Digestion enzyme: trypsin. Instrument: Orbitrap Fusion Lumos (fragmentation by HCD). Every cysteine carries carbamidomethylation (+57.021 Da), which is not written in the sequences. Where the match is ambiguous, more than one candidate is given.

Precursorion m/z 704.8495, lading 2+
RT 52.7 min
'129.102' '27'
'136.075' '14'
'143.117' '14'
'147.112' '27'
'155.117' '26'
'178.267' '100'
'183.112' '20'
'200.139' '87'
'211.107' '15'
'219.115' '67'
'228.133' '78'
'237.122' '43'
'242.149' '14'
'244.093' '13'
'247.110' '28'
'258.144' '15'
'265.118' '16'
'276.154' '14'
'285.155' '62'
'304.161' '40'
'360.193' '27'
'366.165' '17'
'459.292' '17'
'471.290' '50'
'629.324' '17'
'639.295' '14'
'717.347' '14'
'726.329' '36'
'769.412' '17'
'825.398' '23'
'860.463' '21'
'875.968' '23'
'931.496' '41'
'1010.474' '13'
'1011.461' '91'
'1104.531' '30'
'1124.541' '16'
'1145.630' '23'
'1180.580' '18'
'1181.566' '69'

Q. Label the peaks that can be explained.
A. 147.112 -> y_1 +K; 276.154 -> y_2 +E; 639.295 -> y_5 +SFE; 726.329 -> y_6 +S; 825.398 -> y_7 +V; 1011.461 -> y_9 +GQ[Deamidated]; 1124.541 -> y_10 +I; 1181.566 -> y_11 +G; 228.133 -> b_2 +NL; 285.155 -> b_3 +G; 129.102 -> y_1-H2O; 258.144 -> y_2-H2O; 211.107 -> b_2-NH3; 200.139 -> a_2

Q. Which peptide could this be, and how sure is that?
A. NLGIGQ[Deamidated]VSSFEEK
Confidence: confident
Not ruled out: -

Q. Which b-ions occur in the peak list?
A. b2 and b3.

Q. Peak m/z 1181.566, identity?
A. That peak, m/z 1181.566, is y_11: the last 11 residues (GIGQVSSFEEK), charge 1+.

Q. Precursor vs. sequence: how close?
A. Expected m/z 704.8514; deviation -2.6 ppm.

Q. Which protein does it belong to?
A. Malate dehydrogenase (MDH2, A0A096NA99, Papio anubis), residues 302 to 314.